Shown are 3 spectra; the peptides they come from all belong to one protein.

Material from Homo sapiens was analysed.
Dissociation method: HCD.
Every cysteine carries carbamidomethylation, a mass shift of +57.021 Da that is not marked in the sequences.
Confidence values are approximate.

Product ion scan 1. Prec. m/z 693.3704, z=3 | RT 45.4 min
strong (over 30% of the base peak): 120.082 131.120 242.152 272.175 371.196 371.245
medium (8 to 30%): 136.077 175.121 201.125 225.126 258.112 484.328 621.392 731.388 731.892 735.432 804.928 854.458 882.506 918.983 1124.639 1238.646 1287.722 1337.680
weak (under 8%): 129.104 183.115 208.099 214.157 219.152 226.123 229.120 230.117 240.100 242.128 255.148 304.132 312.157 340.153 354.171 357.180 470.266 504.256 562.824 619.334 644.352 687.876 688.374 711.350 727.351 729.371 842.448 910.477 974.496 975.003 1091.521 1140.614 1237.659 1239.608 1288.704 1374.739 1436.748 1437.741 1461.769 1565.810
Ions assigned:
120.082  imm F
136.077  imm Y
214.157  a_2
225.126  b_2-NH3
242.152  b_2
354.171  b_3-NH3
371.196  b_3
470.266  b_4
484.328  y_4
562.824  y_9++
644.352  y_10++
687.876  y_11++
688.374  y_11++ isotope
731.388  y_12++
731.892  y_12++ isotope
804.928  y_13++
854.458  y_14++
910.477  y_15-NH3++
918.983  y_15++
974.496  y_16-NH3++
975.003  y_16-NH3++ isotope
1124.639  y_9
1287.722  y_10
1374.739  y_11
1461.769  y_12
Ranking:
- IQEVFSSYKFN(deam)HLVPRL (confidence 0.90)

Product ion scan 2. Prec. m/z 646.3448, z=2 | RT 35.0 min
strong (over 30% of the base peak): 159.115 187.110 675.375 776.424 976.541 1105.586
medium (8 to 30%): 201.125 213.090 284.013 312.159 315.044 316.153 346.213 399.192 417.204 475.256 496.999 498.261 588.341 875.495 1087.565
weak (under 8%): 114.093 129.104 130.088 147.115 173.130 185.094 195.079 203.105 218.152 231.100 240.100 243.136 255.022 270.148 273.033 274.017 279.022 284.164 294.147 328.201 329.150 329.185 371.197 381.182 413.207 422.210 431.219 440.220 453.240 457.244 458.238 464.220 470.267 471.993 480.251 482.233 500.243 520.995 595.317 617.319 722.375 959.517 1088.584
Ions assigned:
129.104  y_1-H2O
130.088  y_1-NH3
147.115  y_1
159.115  a_2
187.110  b_2
201.125  y_2-NH3
203.105  internal ET-CO
213.090  internal ET-H2O
218.152  y_2
231.100  internal ET
243.136  internal IE
316.153  b_3
328.201  y_3-H2O
329.150  internal EQA
329.185  y_3-NH3
346.213  y_3
371.197  internal IEQ
399.192  b_4-H2O
417.204  b_4
431.219  internal ETVT
457.244  y_4-H2O
475.256  y_4
498.261  b_5-H2O
588.341  y_5
617.319  b_6
675.375  y_6
776.424  y_7
875.495  y_8
959.517  y_9-NH3
976.541  y_9
1087.565  y_10-H2O
1105.586  y_10
Ranking:
- SVETVTSIEQAK (confidence 0.99)

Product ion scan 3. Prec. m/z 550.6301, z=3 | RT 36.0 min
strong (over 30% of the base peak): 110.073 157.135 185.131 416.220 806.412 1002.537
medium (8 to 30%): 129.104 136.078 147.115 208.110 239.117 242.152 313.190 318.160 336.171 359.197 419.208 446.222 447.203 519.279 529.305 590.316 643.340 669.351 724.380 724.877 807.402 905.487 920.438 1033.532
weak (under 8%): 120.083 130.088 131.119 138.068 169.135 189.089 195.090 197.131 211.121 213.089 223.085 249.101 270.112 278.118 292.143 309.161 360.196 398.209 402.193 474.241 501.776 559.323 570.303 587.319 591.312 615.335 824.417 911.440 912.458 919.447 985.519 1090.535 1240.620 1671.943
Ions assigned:
110.073  imm H
129.104  y_1-H2O
130.088  y_1-NH3
136.078  imm Y
147.115  y_1
157.135  a_2
169.135  internal PV-CO
185.131  b_2
197.131  internal PV
211.121  internal TH-CO
213.089  internal PD
239.117  internal TH
242.152  internal LQ
270.112  internal GPD
278.118  internal YN
313.190  b_3
318.160  internal PTH-H2O
336.171  internal PTH
359.197  y_3
360.196  internal PVY
398.209  y_4-H2O
416.220  y_4
474.241  internal PVYN
501.776  y_9++
529.305  y_5
570.303  y_10++
669.351  y_12++
724.380  y_13-H2O++
724.877  y_13-NH3++
806.412  y_7
905.487  y_8
985.519  y_9-NH3
1002.537  y_9
Ranking:
- ALQPTHPVYNIGPDK (confidence 0.99)

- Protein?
  Protein farnesyltransferase subunit beta (FNTB, P49356).

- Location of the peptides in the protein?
  SVETVTSIEQAK (39-50), IQEVFSSYKFNHLVPRL (55-71), ALQPTHPVYNIGPDK (393-407).

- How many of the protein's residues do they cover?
  10% of the sequence (44 out of 437 residues).